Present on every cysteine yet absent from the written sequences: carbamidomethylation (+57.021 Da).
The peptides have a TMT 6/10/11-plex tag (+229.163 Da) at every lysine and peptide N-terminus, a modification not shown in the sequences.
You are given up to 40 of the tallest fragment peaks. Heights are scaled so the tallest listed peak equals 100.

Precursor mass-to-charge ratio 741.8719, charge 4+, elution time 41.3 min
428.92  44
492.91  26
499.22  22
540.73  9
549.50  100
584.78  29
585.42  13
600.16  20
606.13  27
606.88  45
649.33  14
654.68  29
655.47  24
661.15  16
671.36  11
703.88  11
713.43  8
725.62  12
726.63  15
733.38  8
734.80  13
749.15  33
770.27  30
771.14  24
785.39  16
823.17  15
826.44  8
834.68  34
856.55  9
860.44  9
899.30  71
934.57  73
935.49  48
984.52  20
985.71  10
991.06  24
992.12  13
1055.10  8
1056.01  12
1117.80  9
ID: LQEANAQLAEQACPHDVEMTPVQR
Confidence: 99%
Chemical formula: C121[13C]4H203N36[15N]O42S2; Precursor mass error: +5.1 ppm; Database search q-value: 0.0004; From protein: Lethal(2) giant larvae protein homolog 1 (LLGL1, Q15334); Position in protein: 685-708; Observed mass: 2963.458 Da; Stretches of unproven order: L1-A4, C13-V17, M19-T20, P21-R24
Annotation: y4 at 499.22; y7 at 860.44; y12++ at 734.80; y13++ at 770.27; y14++ at 834.68; y15++ at 899.30; y16++ at 934.57; y17++ at 991.06; y17+++ at 661.15; y18++ at 1055.10; y18+++ at 703.88; b4 at 671.36; b5 at 785.39; b6 at 856.55; b6++ at 428.92; b7 at 984.52; b8++ at 549.50; b12++ at 749.15; b18++ at 1117.80; y5 or b3 at 600.16; b11++ or y6-H2O at 713.43; b7 M+1 at 985.71

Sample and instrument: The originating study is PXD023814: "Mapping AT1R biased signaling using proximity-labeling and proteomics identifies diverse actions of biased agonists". Sample source (organism): Homo sapiens. Experimental condition: material: cells (streptavidin-enriched proximity-labeled proteins); genotype: doxycycline-inducible AT1R-APEX overexpression; extract: biotin-streptavidin enrichment; method: TMT multiplexed labeling, Orbitrap. Peptides were generated by digestion with trypsin. MS2 fragmentation method: CID. Fragment tolerance: 0.5 m/z.